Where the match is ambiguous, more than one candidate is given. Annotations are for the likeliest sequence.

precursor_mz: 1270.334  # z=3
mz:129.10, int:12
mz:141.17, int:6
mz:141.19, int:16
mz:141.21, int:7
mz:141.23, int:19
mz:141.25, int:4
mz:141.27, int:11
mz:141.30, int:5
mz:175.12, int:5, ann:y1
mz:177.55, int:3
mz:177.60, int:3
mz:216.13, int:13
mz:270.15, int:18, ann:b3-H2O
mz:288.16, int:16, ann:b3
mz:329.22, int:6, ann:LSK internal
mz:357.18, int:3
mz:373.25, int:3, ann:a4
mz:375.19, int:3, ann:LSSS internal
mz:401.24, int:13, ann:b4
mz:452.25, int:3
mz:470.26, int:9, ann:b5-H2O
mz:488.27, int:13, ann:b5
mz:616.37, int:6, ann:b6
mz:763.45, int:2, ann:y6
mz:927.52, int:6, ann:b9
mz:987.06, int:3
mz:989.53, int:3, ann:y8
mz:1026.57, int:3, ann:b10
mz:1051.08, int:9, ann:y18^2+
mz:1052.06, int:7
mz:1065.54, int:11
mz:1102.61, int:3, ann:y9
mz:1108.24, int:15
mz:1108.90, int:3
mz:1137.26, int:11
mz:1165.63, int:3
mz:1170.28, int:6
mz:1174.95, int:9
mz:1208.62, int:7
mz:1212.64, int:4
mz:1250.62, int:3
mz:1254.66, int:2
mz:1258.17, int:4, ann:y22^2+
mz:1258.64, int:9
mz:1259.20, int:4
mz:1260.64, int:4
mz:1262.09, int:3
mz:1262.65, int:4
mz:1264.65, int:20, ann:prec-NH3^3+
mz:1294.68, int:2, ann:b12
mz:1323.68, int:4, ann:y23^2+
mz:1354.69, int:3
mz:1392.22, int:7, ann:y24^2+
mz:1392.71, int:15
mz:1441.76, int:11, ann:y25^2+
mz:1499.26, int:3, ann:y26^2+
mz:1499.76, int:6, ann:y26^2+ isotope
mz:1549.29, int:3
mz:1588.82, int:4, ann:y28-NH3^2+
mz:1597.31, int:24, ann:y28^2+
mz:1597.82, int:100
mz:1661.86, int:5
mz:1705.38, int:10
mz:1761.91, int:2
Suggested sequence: SSILSKPVDVHMGELDELSSSRPLEIPEQFSIIR 0.90
PTMs: none; Molecular formula: C167H274N44O55S; Calculated mass: 3807.9717 Da; Explained intensity: 37%; Bond coverage: 14 of 33; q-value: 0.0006; Organism: Akkermansia muciniphila; Neutral mass: 3807.980 Da; Residues whose order the peaks leave open: S1-I3, P7-V8, G13-D16, E17-E25, P27-E28, Q29-I33

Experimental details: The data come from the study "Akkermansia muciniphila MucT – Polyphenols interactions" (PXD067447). Sample organism: Akkermansia muciniphila ATCC BAA-835. Sample details: strain: MucT (ATCC BAA-835); material: cells; medium: basal medium; treatment: vehicle control; time: 21 h. Digest: trypsin. Fragmentation was carried out by HCD, with Orbitrap Exploris 480 as the instrument.